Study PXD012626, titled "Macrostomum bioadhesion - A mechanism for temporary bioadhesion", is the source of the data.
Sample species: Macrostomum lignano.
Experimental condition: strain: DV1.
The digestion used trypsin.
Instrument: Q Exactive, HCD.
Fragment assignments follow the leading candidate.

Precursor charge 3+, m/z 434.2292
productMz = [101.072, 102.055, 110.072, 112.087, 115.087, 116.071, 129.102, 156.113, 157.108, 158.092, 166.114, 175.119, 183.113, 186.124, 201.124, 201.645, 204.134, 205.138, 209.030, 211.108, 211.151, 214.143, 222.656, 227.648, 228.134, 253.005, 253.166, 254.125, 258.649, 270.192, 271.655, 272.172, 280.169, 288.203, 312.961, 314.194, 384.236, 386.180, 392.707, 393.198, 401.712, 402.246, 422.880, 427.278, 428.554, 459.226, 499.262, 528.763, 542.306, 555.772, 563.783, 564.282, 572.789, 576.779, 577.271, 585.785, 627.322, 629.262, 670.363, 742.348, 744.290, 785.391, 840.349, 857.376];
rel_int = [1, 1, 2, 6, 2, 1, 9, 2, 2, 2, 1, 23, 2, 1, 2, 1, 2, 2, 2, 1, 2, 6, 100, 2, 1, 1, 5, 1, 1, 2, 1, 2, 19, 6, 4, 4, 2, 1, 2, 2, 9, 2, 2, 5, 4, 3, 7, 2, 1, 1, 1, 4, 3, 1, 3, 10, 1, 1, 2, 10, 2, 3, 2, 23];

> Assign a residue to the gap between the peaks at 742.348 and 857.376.
The difference is 115.028, which corresponds to aspartate (D), residue mass 115.027.

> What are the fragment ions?
175.119 = y1, 166.114 = y2^2, 222.656 = y3^2, 280.169 = y4^2, 401.712 = y6^2, 459.226 = y7^2, 228.134 = b2, 384.236 = b3, 499.262 = b4, 627.322 = b5, 742.348 = b6, 857.376 = b7, 563.783 = b9^2, 157.108 = y1-18, 158.092 = y1-17, 314.194 = y2-17, 427.278 = y3-17, 214.143 = y3-17^2, 542.306 = y4-17, 271.655 = y4-17^2, 785.391 = y6-17, 392.707 = y6-18^2, 393.198 = y6-17^2, 528.763 = y8-17^2, 585.785 = y9-17^2, 211.108 = b2-17, 840.349 = b7-17, 428.554 = parent-17^3, 270.192 = int. LR, 386.180 = int. NRD, 101.072 = imm. Q, 112.087 = imm. R-17

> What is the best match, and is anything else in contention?
1. LNRDQDDLRR (prob. 99%)